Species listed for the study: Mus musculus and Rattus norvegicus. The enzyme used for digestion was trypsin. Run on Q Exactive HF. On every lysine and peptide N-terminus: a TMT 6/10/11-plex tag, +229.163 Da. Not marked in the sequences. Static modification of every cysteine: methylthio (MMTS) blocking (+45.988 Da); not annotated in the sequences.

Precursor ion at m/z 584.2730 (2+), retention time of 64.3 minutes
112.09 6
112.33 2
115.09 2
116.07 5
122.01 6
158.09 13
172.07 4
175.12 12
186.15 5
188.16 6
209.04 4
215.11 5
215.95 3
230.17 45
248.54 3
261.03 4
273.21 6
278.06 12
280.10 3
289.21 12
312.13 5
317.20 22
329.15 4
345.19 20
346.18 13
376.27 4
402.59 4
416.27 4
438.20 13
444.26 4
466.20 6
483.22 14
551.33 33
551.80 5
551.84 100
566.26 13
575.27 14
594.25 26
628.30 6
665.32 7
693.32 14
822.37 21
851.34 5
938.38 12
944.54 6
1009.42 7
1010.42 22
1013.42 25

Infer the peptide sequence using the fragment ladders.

Precursor: m/z 584.2730; charge: 2+; neutral mass: 1166.531 Da.

y ladder (C-terminus first), start = water + proton (19.018):
y1 175.12: +156.10 = R
y3 346.18: +171.06 = perhaps G + N (order unknown)
y(n) 851.34: +505.16 = unidentified residues
Difference between MH+ and the last y ion: 316.20 = S with the terminal +229.16

b series | from N-terminus | start H+ (1.007):
b1 317.20: +316.19 = S with the terminal +229.16
b2 466.20: +149.00 = C(+45.99)
b3 594.25: +128.05 = Q
b4 693.32: +99.07 = V
b5 822.37: +129.05 = E
What remains between the final b ion and the whole peptide (MH+, less water)? 327.16 = unidentified residues

Sequence with mass gaps: SCQVE<171.06>R.

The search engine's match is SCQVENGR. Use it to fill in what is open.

NG accounts for the 171.06 gap (calc. 171.064).
Peptide mass: 1166.538 Da (calculated).

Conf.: confident, 98%
Labelled peaks: 112.09: R-NH3 immonium; 158.09: y(1)-NH3; 175.12: y(1); 215.11: y(2)-NH3; 230.17: intact tag; 289.21: a(1); 317.20: b(1); 329.15: y(3)-NH3; 346.18: y(3); 438.20: a(2); 466.20: b(2); 566.26: a(3); 575.27: p-H2O^2; 594.25: b(3); 665.32: a(4); 693.32: b(4); 822.37: b(5); 851.34: y(7)